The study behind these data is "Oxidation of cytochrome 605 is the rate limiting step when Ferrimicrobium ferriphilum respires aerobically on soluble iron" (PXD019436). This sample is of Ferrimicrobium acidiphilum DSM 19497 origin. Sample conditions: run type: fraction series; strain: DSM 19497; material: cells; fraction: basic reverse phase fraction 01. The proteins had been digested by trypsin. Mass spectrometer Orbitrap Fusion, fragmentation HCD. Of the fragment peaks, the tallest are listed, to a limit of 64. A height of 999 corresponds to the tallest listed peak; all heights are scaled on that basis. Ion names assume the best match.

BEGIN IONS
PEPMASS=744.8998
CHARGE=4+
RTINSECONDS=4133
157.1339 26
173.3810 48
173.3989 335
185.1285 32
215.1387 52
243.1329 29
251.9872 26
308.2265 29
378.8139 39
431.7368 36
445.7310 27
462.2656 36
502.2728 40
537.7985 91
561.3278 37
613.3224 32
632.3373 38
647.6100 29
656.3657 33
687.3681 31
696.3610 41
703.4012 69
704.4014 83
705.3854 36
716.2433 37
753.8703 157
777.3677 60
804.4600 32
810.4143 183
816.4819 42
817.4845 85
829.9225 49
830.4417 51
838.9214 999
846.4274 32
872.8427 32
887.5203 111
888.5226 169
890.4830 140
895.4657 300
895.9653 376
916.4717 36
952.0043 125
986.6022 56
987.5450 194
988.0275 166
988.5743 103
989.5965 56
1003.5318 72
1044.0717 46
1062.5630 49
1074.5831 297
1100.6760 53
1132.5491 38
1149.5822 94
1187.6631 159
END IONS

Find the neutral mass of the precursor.
Applying (m/z − 1.00728) × 4 yields 2975.570 Da.

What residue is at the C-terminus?
Residue: arginine (R).

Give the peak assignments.
int(IA-CO) 157.13
int(IA) 185.13
int(EL-CO) 215.14
int(EL) 243.13
b7++ 445.73
y4 462.27
b8++ 502.27
b9++ 537.80
y5 561.33
y12++ 696.36
y13++ 753.87
b6 777.37
y7 804.46
y14++ 810.41
y15-H2O++ 829.92
y15++ 838.92
y16++ 895.47
y16++ 13C 895.97
y8-NH3 916.47
y17++ 952.00
b8 1003.53
y19++ 1044.07
y9 1062.56
b9 1074.58
y10-NH3 1132.55
y10 1149.58
b10 1187.66

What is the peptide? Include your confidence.
YKELQDIIAILGLDELSEEDKVTVSR [99%]

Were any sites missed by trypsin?
2, located after K2 and K21.

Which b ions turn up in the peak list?
b6, b7, b8, b9 and b10.

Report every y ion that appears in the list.
y4, y5, y7, y9, y10, y12, y13, y14, y15, y16, y17 and y19.